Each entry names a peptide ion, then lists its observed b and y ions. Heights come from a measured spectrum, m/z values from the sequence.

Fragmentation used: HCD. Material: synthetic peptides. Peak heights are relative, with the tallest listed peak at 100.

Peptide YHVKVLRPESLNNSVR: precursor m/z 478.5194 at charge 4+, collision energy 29
175.12 22% (y1) | 181.11 2% (y3++) | 238.13 3% (y4++) | 274.19 26% (y2) | 295.16 3% (y5++) | 301.13 39% (b2) | 314.18 2% (b5++) | 361.22 43% (y3) |
374.89 4% (b9+++) | 395.21 2% (y7++) | 400.20 6% (b3) | 403.90 18% (b10+++) | 441.59 2% (b11+++) | 448.78 2% (b7++) | 475.26 49% (y4) | 479.61 7% (b12+++) |
517.62 2% (b13+++) | 528.29 5% (b4) | 561.82 14% (b9++) | 583.34 6% (y15+++) | 586.31 7% (y10++) | 589.31 31% (y5) | 605.34 100% (b10++) | 627.36 3% (b5) |
642.85 3% (y11++) | 661.88 43% (b11++) | 692.39 3% (y12++) | 718.90 40% (b12++) | 740.45 10% (b6) | 775.93 7% (b13++) | 896.55 2% (b7)

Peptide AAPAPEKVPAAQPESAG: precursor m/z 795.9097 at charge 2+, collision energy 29
143.08 3% (b2) | 234.11 8% (y3) | 240.13 25% (b3) | 311.17 14% (b4) | 363.15 2% (y4) | 408.22 1% (b5) | 431.25 1% (b9++) | 460.20 100% (y5) |
502.28 1% (b11++) | 566.31 6% (b12++) | 588.26 5% (y6) | 614.84 2% (b13++) | 640.83 19% (y13++) | 665.36 3% (b7) | 679.36 2% (b14++) | 722.88 3% (b15++) |
724.87 17% (y15++) | 764.43 27% (b8) | 827.39 20% (y9) | 861.48 8% (b9) | 926.46 2% (y10) | 932.52 4% (b10) | 1003.56 11% (b11) | 1054.55 2% (y11) |
1131.62 63% (b12) | 1280.65 21% (y13) | 1351.69 2% (y14) | 1357.71 2% (b14) | 1448.74 1% (y15)

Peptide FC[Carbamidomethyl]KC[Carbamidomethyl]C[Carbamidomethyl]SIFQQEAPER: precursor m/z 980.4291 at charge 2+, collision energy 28
175.12 25% (y1) | 308.11 65% (b2) | 401.21 100% (y3) | 436.20 10% (b3) | 472.25 63% (y4) | 596.23 32% (b4) | 601.29 23% (y5) | 729.35 41% (y6) |
756.26 16% (b5) | 826.88 100% (y13++) | 843.29 13% (b6) | 857.41 47% (y7) | 906.89 37% (y14++) | 956.38 30% (b7) | 1004.48 99% (y8) | 1103.45 12% (b8) |
1117.56 27% (y9) | 1204.60 40% (y10) | 1231.51 17% (b9) | 1364.63 55% (y11) | 1488.61 13% (b11) | 1524.66 84% (y12) | 1559.64 24% (b12) | 1652.75 22% (y13)

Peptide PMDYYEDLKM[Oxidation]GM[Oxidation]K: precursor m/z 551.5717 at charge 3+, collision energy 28
147.11 10% (y1) | 229.10 24% (b2) | 294.15 2% (y2) | 313.65 6% (y5++) | 344.13 21% (b3) | 351.17 6% (y3) | 370.20 71% (y6++) | 427.71 8% (y7++) |
492.23 5% (y8++) | 498.21 15% (y4) | 507.19 15% (b4) | 573.76 21% (y9++) | 626.30 15% (y5) | 655.29 24% (y10++) | 670.25 11% (b5) | 680.28 2% (b11++) |
712.81 97% (y11++) | 739.38 8% (y6) | 778.33 100% (y12++) | 799.30 8% (b6) | 854.41 11% (y7) | 914.32 35% (b7) | 983.45 11% (y8) | 1146.52 5% (y9)

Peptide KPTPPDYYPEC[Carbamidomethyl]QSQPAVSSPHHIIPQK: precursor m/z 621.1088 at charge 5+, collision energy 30
147.11 9% (y1) | 226.15 8% (b2) | 275.17 3% (y2) | 327.20 4% (b3) | 368.23 4% (y6++) | 372.22 87% (y3) | 400.20 4% (b7++) | 470.93 31% (y13+++) |
481.73 9% (b8++) | 485.31 13% (y4) | 528.80 3% (y9++) | 530.26 3% (b9++) | 572.32 18% (y10++) | 621.85 36% (y11++) | 636.34 31% (b6) | 638.66 1% (y17+++) |
657.37 12% (y12++) | 705.90 87% (y13++) | 714.02 43% (y19+++) | 735.45 8% (y6) | 738.83 5% (b12++) | 768.38 1% (y20+++) | 782.34 5% (b13++) | 799.40 100% (b7) |
813.44 9% (y15++) | 846.37 3% (b14++) | 872.51 5% (y7) | 957.49 4% (y17++) | 962.46 36% (b8) | 969.56 10% (y8) | 1056.59 3% (y9) | 1143.63 9% (y10) |
1188.56 3% (b10) | 1242.70 4% (y11) | 1348.59 1% (b11)

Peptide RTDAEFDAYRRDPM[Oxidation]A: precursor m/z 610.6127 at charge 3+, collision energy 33
237.09 10% (y2) | 258.16 4% (b2) | 334.14 100% (y3) | 373.18 40% (b3) | 444.22 10% (b4) | 462.72 17% (y7++) | 498.24 87% (y8++) | 573.26 52% (b5) |
605.27 40% (y5) | 613.28 8% (b10++) | 629.29 10% (y10++) | 691.33 10% (b11++) | 693.81 2% (y11++) | 720.33 8% (b6) | 729.33 12% (y12++) | 748.85 52% (b12++) |
786.84 4% (y13++) | 835.36 85% (b7) | 837.36 10% (y14++) | 906.40 6% (b8) | 1225.56 4% (b10)

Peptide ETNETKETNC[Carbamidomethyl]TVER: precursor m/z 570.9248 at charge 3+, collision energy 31
175.12 25% (y1) | 202.12 4% (y3++) | 231.10 17% (b2) | 252.64 3% (y4++) | 304.16 39% (y2) | 332.66 19% (y5++) | 345.14 10% (b3) | 389.68 5% (y6++) |
403.23 85% (y3) | 440.20 4% (y7++) | 504.28 100% (y4) | 524.23 1% (b9++) | 568.77 41% (y9++) | 619.30 90% (y10++) | 664.31 73% (y5) | 683.82 28% (y11++) |
703.33 4% (b6) | 740.84 80% (y12++) | 778.35 27% (y6) | 791.36 13% (y13++) | 832.37 1% (b7) | 879.40 26% (y7) | 933.42 2% (b8) | 1008.44 31% (y8) |
1047.46 1% (b9) | 1136.54 5% (y9) | 1237.58 3% (y10)